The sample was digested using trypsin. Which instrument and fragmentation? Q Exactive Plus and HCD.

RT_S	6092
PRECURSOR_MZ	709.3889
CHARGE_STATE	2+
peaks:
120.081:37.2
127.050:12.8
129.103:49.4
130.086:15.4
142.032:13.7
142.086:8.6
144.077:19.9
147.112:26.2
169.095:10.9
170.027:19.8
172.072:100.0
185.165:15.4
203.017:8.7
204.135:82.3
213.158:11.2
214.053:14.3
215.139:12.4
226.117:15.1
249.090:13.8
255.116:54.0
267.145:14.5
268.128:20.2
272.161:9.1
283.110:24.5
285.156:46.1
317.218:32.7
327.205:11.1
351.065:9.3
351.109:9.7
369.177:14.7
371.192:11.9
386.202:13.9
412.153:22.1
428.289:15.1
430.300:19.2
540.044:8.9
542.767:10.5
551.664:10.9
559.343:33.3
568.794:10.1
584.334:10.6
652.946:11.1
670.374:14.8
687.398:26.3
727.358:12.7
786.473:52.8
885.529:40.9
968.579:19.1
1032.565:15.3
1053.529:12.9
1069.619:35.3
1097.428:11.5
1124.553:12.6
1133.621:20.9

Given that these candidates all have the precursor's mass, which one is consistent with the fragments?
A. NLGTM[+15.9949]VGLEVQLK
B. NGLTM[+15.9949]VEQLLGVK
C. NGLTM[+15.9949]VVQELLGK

Final answer: C, NGLTM[+15.9949]VVQELLGK.

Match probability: 0.99
Peak identities: 129.103 y1-H2O, 130.086 y1-NH3, 144.077 a2, 147.112 y1, 172.072 b2, 204.135 y2, 215.139 int. LT, 249.090 int. TM[+15.9949], 267.145 b3-H2O, 268.128 b3-NH3, 272.161 int. GLT, 285.156 b3, 317.218 y3, 327.205 int. VVQ, 369.177 b4-NH3, 371.192 int. QEL, 386.202 b4, 430.300 y4, 559.343 y5, 670.374 y6-NH3, 687.398 y6, 786.473 y7, 885.529 y8, 968.579 y9-CH4SO, 1032.565 y9, 1069.619 y10-CH4SO, 1133.621 y10